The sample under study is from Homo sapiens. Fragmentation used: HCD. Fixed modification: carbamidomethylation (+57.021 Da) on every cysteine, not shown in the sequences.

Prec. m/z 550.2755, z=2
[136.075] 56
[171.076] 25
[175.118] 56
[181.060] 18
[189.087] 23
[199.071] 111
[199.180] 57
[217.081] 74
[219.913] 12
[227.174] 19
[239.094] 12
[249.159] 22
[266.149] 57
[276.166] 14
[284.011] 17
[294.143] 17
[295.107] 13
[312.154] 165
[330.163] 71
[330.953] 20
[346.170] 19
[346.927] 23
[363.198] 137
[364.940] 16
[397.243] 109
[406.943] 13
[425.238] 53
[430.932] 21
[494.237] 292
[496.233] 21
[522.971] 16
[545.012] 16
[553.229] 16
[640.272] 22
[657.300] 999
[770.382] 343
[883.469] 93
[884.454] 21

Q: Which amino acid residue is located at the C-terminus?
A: R (arginine).

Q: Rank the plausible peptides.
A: ESLIYMSTR [0.99]

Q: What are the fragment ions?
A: immonium Y (136.075); y1 (175.118); a2 (189.087); b2-H2O (199.071); int(LI-CO) (199.180); b2 (217.081); int(LI) (227.174); y2 (276.166); b3-H2O (312.154); b3 (330.163); y3-NH3 (346.170); y3 (363.198); b4-H2O (425.238); y4 (494.237); y5-NH3 (640.272); y5 (657.300); y6 (770.382); y7 (883.469)

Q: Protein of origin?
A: Sciellin (SCEL, O95171), residues 291 to 299.

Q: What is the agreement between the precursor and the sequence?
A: m/z (calc) = 550.2762; error = -1.4 ppm.

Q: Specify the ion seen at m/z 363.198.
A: m/z 363.198 corresponds to y3, i.e. the last 3 residues (STR), charge 1+.